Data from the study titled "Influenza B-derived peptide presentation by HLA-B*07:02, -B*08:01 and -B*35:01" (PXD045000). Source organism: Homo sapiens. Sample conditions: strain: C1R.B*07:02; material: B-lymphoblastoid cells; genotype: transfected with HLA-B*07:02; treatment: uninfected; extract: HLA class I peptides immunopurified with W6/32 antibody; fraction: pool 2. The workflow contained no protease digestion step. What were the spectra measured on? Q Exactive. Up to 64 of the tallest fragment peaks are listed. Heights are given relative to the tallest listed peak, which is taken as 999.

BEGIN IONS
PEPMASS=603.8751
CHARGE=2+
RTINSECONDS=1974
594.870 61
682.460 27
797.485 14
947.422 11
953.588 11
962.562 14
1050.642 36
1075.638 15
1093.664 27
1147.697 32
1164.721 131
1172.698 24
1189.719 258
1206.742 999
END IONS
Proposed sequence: RPRDALPRLL
ID confidence: highly likely
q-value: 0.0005; Order not fixed by the main ion series: A5-R8
Peak assignments: y6+ (682.460); y7+ +D (797.485); y8+ +R (953.588); y9+ +P (1050.642); b8+ (962.562); b9+ +L (1075.638); p-H2O++ (594.870); p+ (1206.742)